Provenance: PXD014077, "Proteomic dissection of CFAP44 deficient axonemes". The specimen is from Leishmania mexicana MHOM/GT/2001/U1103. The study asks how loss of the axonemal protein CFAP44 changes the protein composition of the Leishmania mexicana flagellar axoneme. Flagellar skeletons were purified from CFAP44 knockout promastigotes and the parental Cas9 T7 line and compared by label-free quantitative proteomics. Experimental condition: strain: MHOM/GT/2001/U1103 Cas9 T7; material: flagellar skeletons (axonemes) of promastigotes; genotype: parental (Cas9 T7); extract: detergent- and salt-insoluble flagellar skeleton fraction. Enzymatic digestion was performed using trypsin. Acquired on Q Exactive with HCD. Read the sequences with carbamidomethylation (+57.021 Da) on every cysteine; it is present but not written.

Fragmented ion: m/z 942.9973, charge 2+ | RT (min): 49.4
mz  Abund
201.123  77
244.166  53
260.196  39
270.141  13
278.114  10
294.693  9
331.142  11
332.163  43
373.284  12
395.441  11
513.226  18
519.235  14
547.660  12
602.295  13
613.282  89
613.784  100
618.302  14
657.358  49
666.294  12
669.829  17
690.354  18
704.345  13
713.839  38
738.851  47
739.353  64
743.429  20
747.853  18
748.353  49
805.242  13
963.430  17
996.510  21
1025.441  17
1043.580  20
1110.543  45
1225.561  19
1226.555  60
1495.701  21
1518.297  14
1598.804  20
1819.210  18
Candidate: TVMLAARHDDDISSLLK
Chance of being right: 99%
Molecular formula: C80H137N23O27S; Calculated mass: 1883.9775 Da; Share of listed intensity explained: 48%; Bonds covered: 8 of 16; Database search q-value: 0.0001; Measured neutral mass: 1883.980 Da
Marked peaks: y2 at 260.196; y3 at 373.284; b2 at 201.123; b3 at 332.163; b7 at 743.429; b10 at 1110.543; b11 at 1225.561; b11 2+ at 613.282; b12 2+ at 669.829; b13-H2O 2+ at 704.345; b14-NH3 at 1495.701; b14-H2O 2+ at 747.853; b14-NH3 2+ at 748.353; b11 2+ M+1 at 613.784